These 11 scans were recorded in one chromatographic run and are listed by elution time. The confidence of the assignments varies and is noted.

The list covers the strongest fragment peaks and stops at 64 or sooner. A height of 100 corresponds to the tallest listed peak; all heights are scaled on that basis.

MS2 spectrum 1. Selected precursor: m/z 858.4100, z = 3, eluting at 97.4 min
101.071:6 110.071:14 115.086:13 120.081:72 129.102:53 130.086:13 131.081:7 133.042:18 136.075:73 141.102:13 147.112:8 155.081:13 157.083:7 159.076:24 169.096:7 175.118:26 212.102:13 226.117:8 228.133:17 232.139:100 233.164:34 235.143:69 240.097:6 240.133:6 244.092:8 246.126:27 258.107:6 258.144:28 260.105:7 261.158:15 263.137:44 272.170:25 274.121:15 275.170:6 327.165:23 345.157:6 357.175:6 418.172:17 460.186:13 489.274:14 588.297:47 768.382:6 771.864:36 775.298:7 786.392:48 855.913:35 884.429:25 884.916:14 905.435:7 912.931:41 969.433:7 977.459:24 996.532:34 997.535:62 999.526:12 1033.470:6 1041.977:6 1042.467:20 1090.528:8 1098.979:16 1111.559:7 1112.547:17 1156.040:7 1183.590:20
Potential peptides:
- YVLNEEGGPAPVC[Carbamidomethyl]SLEAERGPDGR with an M+1 precursor (0.90)
Modified residues: carbamidomethylation on C13
Theoretical neutral mass: 2571.2024 Da
Bond coverage: 11 of 23
Peak labels: [(133.042, "imm C(cam)"), (136.075, "imm Y"), (141.102, "int. PA-CO"), (155.081, "int. GP"), (169.096, "int. PA"), (175.118, "y1"), (212.102, "int. GGP"), (226.117, "int. GPA"), (228.133, "int. LN"), (232.139, "y2"), (235.143, "a2"), (244.092, "int. NE"), (260.105, "int. VC[Carbamidomethyl]"), (263.137, "b2"), (357.175, "int. LNE"), (768.382, "y7-H2O"), (771.864, "y14++"), (786.392, "y7"), (855.913, "y16++"), (884.429, "y17++"), (912.931, "y18++"), (969.433, "y9-NH3"), (977.459, "y19++"), (1033.470, "y20-NH3++"), (1041.977, "y20++"), (1098.979, "y21++")]

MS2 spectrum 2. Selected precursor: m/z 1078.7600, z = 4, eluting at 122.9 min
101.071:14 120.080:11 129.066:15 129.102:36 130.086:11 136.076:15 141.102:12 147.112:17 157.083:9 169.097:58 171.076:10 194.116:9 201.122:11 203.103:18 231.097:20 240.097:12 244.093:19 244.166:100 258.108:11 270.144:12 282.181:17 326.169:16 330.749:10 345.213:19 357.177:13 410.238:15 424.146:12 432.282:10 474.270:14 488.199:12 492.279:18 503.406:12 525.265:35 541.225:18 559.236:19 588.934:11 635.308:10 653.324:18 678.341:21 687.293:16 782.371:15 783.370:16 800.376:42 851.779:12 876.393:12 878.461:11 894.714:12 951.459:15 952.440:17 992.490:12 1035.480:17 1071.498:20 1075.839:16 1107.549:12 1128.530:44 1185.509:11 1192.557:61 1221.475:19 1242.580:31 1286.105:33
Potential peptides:
- TEEQAQLTSTPAIQDQSVEVSSN[Deamidated]TGEETSKQETVADFTPK (0.50)
- TEEQAQLTSTPAIQDQSVEVSSNTGEETSKQ[Deamidated]ETVADFTPK (0.35)
- something unlisted (0.15)
The peaks do not settle the modification site.
Peak labels (top candidate): [(101.071, "imm Q"), (120.080, "imm F"), (129.102, "y1-H2O"), (130.086, "y1-NH3"), (141.102, "int. PA-CO"), (147.112, "y1"), (169.097, "int. PA"), (201.122, "int. TV"), (203.103, "a2"), (231.097, "b2"), (240.097, "int. EQ-H2O"), (244.093, "int. QD"), (244.166, "y2"), (258.108, "int. EQ"), (270.144, "int. TPA"), (282.181, "int. PAI"), (345.213, "y3"), (357.177, "int. IQD"), (410.238, "int. PAIQ"), (474.270, "y4-H2O"), (488.199, "b4"), (492.279, "y4"), (525.265, "int. PAIQD"), (541.225, "b5-H2O"), (559.236, "b5"), (653.324, "int. PAIQDQ"), (678.341, "y6"), (687.293, "b6"), (782.371, "b7-H2O"), (800.376, "b7"), (878.461, "y8"), (1035.480, "y19++"), (1071.498, "b10-H2O"), (1128.530, "y21++"), (1242.580, "y23++"), (1286.105, "y24++")]

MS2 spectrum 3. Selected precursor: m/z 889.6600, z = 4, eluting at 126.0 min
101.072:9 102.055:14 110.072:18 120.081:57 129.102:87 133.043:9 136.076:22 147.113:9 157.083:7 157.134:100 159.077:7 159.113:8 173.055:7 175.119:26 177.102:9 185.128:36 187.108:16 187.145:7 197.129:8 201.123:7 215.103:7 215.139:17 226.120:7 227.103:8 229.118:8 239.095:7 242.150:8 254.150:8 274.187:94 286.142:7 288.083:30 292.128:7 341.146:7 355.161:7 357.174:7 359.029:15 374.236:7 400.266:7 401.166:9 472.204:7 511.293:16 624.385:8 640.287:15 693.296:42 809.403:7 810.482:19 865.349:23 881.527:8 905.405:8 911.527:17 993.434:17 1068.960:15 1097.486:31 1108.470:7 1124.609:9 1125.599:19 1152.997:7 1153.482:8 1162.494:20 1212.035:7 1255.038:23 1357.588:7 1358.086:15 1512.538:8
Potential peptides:
- AIGDDVGTLGFSVEGPSQAKIEC[Carbamidomethyl]DDKGDGSC[Carbamidomethyl]DVR with an M+1 precursor (0.90)
Modified residues: carbamidomethylation on C23 and carbamidomethylation on C31
Theoretical neutral mass: 3553.5937 Da
Bond coverage: 13 of 33
Peak labels: [(101.072, "imm Q"), (102.055, "imm E"), (120.081, "imm F"), (133.043, "imm C(cam)"), (157.134, "a2"), (159.077, "int. GT"), (159.113, "int. SV-CO"), (173.055, "int. GD"), (175.119, "y1"), (185.128, "b2"), (187.108, "int. SV"), (187.145, "int. TL-CO"), (197.129, "int. TL-H2O"), (201.123, "int. VE-CO"), (215.103, "int. DV"), (215.139, "int. TL"), (229.118, "int. VE"), (242.150, "b3"), (274.187, "y2"), (286.142, "int. IGD"), (288.083, "int. GDD"), (292.128, "int. GFS"), (357.174, "b4"), (401.166, "int. IGDD"), (472.204, "b5"), (693.296, "y6"), (865.349, "y8"), (993.434, "y9"), (1068.960, "y19++"), (1097.486, "y20++"), (1108.470, "y10"), (1152.997, "y21-H2O++"), (1153.482, "y21-NH3++"), (1255.038, "y23++")]

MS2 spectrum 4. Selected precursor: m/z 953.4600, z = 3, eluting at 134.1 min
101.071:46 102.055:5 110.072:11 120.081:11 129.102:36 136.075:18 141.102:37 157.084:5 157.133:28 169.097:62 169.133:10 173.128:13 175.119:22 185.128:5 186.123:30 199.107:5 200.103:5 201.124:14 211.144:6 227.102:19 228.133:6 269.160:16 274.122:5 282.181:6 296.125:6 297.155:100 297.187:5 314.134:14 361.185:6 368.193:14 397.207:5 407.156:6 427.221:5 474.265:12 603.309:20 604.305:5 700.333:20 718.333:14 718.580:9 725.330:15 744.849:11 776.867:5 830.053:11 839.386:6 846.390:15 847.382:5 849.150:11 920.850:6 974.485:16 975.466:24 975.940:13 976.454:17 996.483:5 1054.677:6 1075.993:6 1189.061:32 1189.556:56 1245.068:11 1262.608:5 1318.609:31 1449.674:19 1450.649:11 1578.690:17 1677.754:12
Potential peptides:
- ALPAQPESLC[Carbamidomethyl]IVEMGGTEKQDELGER with an M+1 precursor (0.75)
- ALPAQ[Deamidated]PESLC[Carbamidomethyl]IVEMGGTEKQDELGER (0.10)
The 1 Da shift has two readings: isotope or deamidation.
Peak labels (top candidate): [(101.071, "imm Q"), (102.055, "imm E"), (157.133, "a2"), (175.119, "y1"), (185.128, "b2"), (282.181, "b3"), (296.125, "int. PES-H2O"), (297.155, "int. PAQ"), (314.134, "int. PES"), (361.185, "y3"), (474.265, "y4"), (603.309, "y5"), (700.333, "y6-H2O"), (718.333, "y6"), (725.330, "y13++"), (839.386, "y15++"), (846.390, "y7"), (974.485, "y8"), (975.940, "y17++"), (1075.993, "y19++"), (1189.061, "y21++"), (1189.556, "y21++ M+1"), (1318.609, "y12"), (1449.674, "y13"), (1578.690, "y14"), (1677.754, "y15")]

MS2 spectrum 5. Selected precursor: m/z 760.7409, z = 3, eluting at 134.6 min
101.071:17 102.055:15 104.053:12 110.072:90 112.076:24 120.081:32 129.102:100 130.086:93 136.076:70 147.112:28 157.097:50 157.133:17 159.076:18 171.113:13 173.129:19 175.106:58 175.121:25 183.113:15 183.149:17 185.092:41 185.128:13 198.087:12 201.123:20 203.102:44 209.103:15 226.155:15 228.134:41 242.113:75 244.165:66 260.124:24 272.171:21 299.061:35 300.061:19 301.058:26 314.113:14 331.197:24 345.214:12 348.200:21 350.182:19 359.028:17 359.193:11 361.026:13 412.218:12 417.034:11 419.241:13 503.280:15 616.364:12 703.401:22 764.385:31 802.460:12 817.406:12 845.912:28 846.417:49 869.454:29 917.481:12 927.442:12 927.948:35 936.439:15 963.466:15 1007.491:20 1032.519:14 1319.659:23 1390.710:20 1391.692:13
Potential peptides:
- TTGVAIPLHASSLDDVSLASTPK (0.99)
Modified residues: none
Theoretical neutral mass: 2279.2009 Da
Bond coverage: 16 of 22
Peak labels: [(110.072, "imm H"), (129.102, "y1-H2O"), (130.086, "y1-NH3"), (147.112, "y1"), (157.097, "int. GV"), (157.133, "int. AI-CO"), (159.076, "int. TG"), (171.113, "int. VA"), (173.129, "int. SL-CO"), (175.106, "a2"), (183.113, "int. SL-H2O"), (185.092, "b2-H2O"), (185.128, "int. AI"), (201.123, "int. SL"), (203.102, "b2"), (209.103, "int. HA"), (226.155, "y2-H2O"), (228.134, "int. GVA"), (242.113, "b3-H2O"), (244.165, "y2"), (260.124, "b3"), (331.197, "a4"), (345.214, "y3"), (348.200, "int. PLH"), (359.193, "b4"), (412.218, "b5-H2O"), (419.241, "int. PLHA"), (503.280, "y5"), (616.364, "y6"), (703.401, "y7"), (764.385, "y15++"), (802.460, "y8"), (869.454, "y17++"), (917.481, "y9"), (1032.519, "y10"), (1319.659, "y13"), (1390.710, "y14")]

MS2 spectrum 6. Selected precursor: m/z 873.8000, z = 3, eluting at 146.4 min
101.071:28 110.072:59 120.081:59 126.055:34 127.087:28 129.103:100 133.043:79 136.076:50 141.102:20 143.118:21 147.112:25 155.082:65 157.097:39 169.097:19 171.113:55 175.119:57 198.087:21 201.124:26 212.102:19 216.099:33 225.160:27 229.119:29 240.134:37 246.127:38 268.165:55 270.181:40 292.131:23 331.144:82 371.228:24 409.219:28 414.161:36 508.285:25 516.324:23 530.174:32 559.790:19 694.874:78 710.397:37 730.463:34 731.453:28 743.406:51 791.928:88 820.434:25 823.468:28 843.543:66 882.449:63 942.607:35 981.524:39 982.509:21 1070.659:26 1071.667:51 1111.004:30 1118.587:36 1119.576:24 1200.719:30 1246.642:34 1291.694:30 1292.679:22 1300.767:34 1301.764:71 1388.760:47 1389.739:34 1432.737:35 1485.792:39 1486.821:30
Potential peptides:
- QSTNPAPGILGPPPPSFHLGGPAVGPR with an M+1 precursor (0.90)
Modified residues: none
Theoretical neutral mass: 2617.3765 Da
Bond coverage: 9 of 26
Peak labels: [(101.071, "a1"), (110.072, "imm H"), (120.081, "imm F"), (175.119, "y1"), (198.087, "b2-H2O"), (212.102, "int. GGP"), (216.099, "b2"), (268.165, "int. PGI"), (414.161, "b4-NH3"), (694.874, "y14++"), (710.397, "y8"), (743.406, "y15++"), (791.928, "y16++"), (820.434, "y17++"), (823.468, "y9"), (1291.694, "y13"), (1388.760, "y14"), (1485.792, "y15")]

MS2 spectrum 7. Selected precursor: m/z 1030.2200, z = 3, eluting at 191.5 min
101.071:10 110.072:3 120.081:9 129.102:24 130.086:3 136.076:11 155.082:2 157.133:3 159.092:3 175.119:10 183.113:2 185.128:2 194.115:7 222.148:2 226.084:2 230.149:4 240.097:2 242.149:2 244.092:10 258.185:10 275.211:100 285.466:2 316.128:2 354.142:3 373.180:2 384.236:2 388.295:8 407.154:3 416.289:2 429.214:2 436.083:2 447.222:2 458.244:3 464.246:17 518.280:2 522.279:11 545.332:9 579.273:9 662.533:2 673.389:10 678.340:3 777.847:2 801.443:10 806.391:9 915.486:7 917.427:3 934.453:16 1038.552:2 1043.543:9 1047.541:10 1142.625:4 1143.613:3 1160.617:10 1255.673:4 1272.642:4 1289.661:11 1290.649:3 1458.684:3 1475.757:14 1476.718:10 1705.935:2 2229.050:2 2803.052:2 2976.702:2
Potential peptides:
- RFLEQQNQVLQTKWELLQQVDTSTR (0.90)
Modified residues: none
Theoretical neutral mass: 3087.6101 Da
Bond coverage: 10 of 24
Peak labels: [(101.071, "imm Q"), (120.081, "imm F"), (159.092, "imm W"), (175.119, "y1"), (429.214, "int. WEL"), (447.222, "y4-NH3"), (464.246, "y4"), (579.273, "y5"), (678.340, "y6"), (806.391, "y7"), (917.427, "y8-NH3"), (934.453, "y8"), (1047.541, "y9"), (1142.625, "y10-H2O"), (1160.617, "y10"), (1255.673, "b20++"), (1272.642, "y11-NH3"), (1289.661, "y11"), (1475.757, "y12")]

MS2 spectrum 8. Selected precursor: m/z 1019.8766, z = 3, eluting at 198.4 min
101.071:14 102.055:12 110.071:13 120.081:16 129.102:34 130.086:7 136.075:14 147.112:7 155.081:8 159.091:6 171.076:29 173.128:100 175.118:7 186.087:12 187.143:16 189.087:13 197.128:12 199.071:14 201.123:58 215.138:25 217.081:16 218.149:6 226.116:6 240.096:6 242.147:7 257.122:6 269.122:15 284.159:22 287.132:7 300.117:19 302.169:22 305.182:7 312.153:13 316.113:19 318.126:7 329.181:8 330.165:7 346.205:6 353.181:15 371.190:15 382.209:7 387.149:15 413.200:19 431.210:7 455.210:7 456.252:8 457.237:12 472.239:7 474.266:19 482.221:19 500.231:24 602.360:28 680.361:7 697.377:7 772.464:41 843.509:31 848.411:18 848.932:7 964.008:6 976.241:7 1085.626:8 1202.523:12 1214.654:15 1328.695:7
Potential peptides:
- SLTSELTTLNATIQQQDQELAGLKQQAK (0.90)
Modified residues: none
Theoretical neutral mass: 3056.5990 Da
Bond coverage: 12 of 27
Peak labels: [(101.071, "imm Q"), (102.055, "imm E"), (129.102, "y1-H2O"), (130.086, "y1-NH3"), (147.112, "y1"), (171.076, "int. TS-H2O"), (173.128, "a2"), (186.087, "int. NA"), (187.143, "int. LT-CO"), (189.087, "int. TS"), (197.128, "int. LT-H2O"), (199.071, "int. SE-H2O"), (201.123, "b2"), (215.138, "int. LT"), (217.081, "int. SE"), (218.149, "y2"), (242.147, "int. IQ"), (257.122, "int. QQ"), (269.122, "int. NAT-H2O"), (284.159, "b3-H2O"), (287.132, "int. NAT"), (300.117, "int. TSE-H2O"), (302.169, "b3"), (312.153, "int. SEL-H2O"), (318.126, "int. TSE"), (329.181, "y3-NH3"), (330.165, "int. SEL"), (346.205, "y3"), (371.190, "b4-H2O"), (431.210, "int. LTSE"), (456.252, "y4-H2O"), (457.237, "y4-NH3"), (474.266, "y4"), (500.231, "b5-H2O"), (602.360, "y5"), (772.464, "y7"), (843.509, "y8"), (964.008, "y17++"), (1085.626, "y10"), (1328.695, "y12")]

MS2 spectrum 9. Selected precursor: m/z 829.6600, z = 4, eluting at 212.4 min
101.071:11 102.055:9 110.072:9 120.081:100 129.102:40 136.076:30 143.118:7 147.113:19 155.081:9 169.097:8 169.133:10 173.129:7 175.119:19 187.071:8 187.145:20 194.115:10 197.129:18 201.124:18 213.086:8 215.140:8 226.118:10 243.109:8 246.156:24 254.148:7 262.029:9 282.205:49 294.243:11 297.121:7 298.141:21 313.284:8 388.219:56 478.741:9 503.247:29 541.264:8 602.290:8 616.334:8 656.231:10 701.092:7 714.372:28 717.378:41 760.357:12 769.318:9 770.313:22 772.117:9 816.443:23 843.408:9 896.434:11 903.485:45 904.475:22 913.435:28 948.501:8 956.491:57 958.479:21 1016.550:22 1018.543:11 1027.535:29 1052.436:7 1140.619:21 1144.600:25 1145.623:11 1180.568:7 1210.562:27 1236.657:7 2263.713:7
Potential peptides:
- GAGLEGGVTGNPAEFVVNTSN[Deamidated]AGAGALSVTIDGPSK (0.40)
- GAGLEGGVTGNPAEFVVN[Deamidated]TSNAGAGALSVTIDGPSK (0.40)
- GAGLEGGVTGNPAEFVVNTSNAGAGALSVTIDGPSK with an M+1 precursor (0.05)
Peak labels (top candidate): [(101.071, "a2"), (102.055, "imm E"), (120.081, "imm F"), (129.102, "y1-H2O"), (147.113, "y1"), (298.141, "int. PAE"), (388.219, "y4"), (503.247, "y5"), (616.334, "y6"), (717.378, "y7"), (816.443, "y8"), (903.485, "y9"), (913.435, "b11"), (1016.550, "y10"), (1144.600, "y12"), (1210.562, "b14")]

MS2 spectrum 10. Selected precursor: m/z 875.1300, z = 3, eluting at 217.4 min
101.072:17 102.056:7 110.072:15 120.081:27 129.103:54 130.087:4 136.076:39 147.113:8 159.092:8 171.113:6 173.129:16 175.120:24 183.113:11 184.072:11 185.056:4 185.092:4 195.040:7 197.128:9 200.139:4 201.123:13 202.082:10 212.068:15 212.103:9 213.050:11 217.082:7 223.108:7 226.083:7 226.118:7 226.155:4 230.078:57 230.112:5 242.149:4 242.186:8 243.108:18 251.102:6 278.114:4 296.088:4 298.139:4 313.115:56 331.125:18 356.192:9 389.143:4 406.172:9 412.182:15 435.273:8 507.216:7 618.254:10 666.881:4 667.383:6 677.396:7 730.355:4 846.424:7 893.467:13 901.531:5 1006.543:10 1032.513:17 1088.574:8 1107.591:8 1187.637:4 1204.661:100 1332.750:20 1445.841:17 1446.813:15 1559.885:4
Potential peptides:
- NDTVQTYNQLLKPTLSEIELFR with an M+1 precursor (0.85)
- something unlisted (0.15)
Modified residues: none
Theoretical neutral mass: 2621.3701 Da
Bond coverage: 11 of 21
Peak labels: [(101.072, "imm Q"), (102.056, "imm E"), (120.081, "imm F"), (136.076, "imm Y"), (173.129, "int. TV-CO"), (175.120, "y1"), (183.113, "int. TV-H2O"), (201.123, "int. TV"), (202.082, "a2"), (212.068, "b2-H2O"), (212.103, "int. QT-H2O"), (213.050, "b2-NH3"), (217.082, "int. DT"), (226.155, "int. KP"), (230.078, "b2"), (230.112, "int. QT"), (242.149, "int. QL"), (242.186, "int. LK"), (243.108, "int. NQ"), (278.114, "int. YN"), (313.115, "b3-H2O"), (331.125, "b3"), (356.192, "int. NQL"), (406.172, "int. YNQ"), (412.182, "b4-H2O"), (435.273, "y3"), (666.881, "y11++"), (667.383, "y11++ M+1"), (677.396, "y5"), (893.467, "y7"), (1006.543, "y8"), (1088.574, "y18-NH3++"), (1107.591, "y9"), (1187.637, "y10-NH3"), (1204.661, "y10"), (1332.750, "y11"), (1445.841, "y12")]

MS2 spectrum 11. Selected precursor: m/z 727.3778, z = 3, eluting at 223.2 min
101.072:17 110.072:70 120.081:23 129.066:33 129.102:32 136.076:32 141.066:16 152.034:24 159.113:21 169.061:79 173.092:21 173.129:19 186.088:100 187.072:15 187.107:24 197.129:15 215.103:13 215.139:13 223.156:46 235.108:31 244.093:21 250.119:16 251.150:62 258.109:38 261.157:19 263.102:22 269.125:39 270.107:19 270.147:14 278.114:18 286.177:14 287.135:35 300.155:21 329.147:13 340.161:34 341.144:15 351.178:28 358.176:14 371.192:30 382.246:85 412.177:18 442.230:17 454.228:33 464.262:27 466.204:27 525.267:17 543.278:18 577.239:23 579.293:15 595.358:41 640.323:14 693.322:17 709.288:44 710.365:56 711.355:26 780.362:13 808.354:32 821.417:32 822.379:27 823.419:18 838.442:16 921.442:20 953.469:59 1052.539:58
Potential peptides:
- GQTAIDAALTSVVDQDGGVHIL (0.90)
Modified residues: none
Theoretical neutral mass: 2179.1121 Da
Bond coverage: 8 of 21
Peak labels: [(101.072, "imm Q"), (110.072, "imm H"), (169.061, "b2-NH3"), (186.088, "b2"), (258.109, "int. DAA"), (269.125, "b3-H2O"), (270.107, "b3-NH3"), (286.177, "int. TAI"), (287.135, "b3"), (300.155, "int. AID"), (329.147, "int. DGGV"), (340.161, "b4-H2O"), (341.144, "b4-NH3"), (351.178, "int. GGVH"), (358.176, "b4"), (371.192, "int. AIDA"), (382.246, "y3"), (442.230, "int. VVDQ"), (454.228, "b5-NH3"), (595.358, "y6"), (821.417, "y8-NH3"), (838.442, "y8"), (953.469, "y9"), (1052.539, "y10")]

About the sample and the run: The sample was prepared from Homo sapiens. Spectra were acquired by HCD fragmentation.